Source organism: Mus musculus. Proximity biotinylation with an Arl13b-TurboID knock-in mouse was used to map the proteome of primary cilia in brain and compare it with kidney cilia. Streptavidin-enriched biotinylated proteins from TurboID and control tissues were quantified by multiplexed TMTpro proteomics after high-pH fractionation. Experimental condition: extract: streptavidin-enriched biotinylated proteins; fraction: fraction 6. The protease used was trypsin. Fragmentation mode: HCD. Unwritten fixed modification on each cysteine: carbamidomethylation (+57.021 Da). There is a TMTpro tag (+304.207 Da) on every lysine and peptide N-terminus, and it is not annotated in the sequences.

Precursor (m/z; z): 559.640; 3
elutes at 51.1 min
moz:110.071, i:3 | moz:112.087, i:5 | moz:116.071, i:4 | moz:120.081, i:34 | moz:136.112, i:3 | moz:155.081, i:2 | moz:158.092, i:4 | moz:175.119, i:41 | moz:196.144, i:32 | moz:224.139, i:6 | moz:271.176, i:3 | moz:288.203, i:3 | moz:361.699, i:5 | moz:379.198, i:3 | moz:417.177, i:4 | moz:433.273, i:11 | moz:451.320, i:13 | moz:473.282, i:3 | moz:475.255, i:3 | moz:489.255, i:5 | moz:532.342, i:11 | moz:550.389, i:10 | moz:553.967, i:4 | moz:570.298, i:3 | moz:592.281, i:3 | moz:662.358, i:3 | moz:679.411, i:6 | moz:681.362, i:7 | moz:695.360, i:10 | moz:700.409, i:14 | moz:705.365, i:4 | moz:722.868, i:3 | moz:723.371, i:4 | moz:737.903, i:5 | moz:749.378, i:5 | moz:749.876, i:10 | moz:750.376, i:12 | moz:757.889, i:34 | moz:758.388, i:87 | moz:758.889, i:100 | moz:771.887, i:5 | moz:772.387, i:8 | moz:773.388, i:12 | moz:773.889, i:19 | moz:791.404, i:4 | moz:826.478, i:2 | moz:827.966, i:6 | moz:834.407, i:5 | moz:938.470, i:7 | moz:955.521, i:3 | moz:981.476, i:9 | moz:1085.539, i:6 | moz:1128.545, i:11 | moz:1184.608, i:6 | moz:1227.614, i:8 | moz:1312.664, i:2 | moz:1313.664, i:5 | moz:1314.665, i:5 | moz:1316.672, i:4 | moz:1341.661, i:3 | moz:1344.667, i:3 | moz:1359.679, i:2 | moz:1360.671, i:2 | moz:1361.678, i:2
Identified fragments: y1 +R = 175.119; y2 +L = 288.203; y4 +GQ = 473.282; y6 +LN = 700.409; b1 +Q = 433.273; b2 +V = 532.342; b3 +F = 679.411; b4 +F = 826.478; y1-NH3 = 158.092; y2-NH3 = 271.176; y5-NH3 = 570.298; y7-NH3 = 834.407; y8-NH3 = 981.476; y9-NH3 = 1128.545; y10-NH3 = 1227.614; parent-NH3^3+ = 553.967; immonium R-NH3 = 112.087; immonium F = 120.081
Best candidate: QVFFELNGQLR, carrying a sodium ion in place of a proton (+21.982 Da) at an undetermined site
Conf.: high, 90%
Neutral mass: 1675.898 Da